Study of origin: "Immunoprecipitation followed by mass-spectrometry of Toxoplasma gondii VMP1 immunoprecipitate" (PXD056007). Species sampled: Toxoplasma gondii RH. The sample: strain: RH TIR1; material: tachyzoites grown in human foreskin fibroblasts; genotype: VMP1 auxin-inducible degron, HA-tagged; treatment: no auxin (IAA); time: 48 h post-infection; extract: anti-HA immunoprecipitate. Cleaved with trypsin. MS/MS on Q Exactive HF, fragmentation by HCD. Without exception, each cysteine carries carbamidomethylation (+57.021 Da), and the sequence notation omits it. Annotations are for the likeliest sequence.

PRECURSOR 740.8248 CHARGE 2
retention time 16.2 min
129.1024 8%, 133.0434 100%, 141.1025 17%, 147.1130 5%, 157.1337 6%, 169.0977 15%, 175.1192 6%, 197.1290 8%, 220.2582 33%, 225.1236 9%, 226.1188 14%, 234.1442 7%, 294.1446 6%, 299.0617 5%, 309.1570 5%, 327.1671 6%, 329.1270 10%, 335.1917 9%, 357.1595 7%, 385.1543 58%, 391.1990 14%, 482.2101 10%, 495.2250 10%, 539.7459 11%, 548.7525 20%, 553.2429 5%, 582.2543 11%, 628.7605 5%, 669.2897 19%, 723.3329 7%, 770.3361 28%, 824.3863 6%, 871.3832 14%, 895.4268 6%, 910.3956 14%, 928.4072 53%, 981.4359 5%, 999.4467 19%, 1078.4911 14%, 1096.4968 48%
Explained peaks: [(147.11, "y1+"), (234.14, "y2+"), (335.19, "y3+"), (495.23, "y4+"), (582.25, "y5+"), (669.29, "y6+"), (770.34, "y7+"), (871.38, "y8+"), (928.41, "y9+"), (999.45, "y10+"), (1096.50, "y11+"), (548.75, "y11++"), (628.76, "y12++"), (225.12, "b2+"), (385.15, "b3+"), (482.21, "b4+"), (553.24, "b5+"), (129.10, "y1-H2O+"), (910.40, "y9-H2O+"), (981.44, "y10-H2O+"), (1078.49, "y11-H2O+"), (539.75, "y11-H2O++"), (197.13, "a2+"), (357.16, "a3+"), (141.10, "internal PA-CO"), (169.10, "internal PA"), (226.12, "internal PAG"), (327.17, "internal PAGT"), (329.13, "internal CPA"), (133.04, "imm. C(cam)")]
Best hit: [-17.0265]-QICPAGTTSSCTSK
Est. probability: 0.99
Other possibilities: none in contention
Calculated monoisotopic mass: 1479.6334 Da
Mass error: +1.1 ppm
Share of listed intensity explained: 86%
Bonds covered: 12 of 13
Precursor neutral mass: 1479.635 Da
Order not fixed by the main ion series: Q1-I2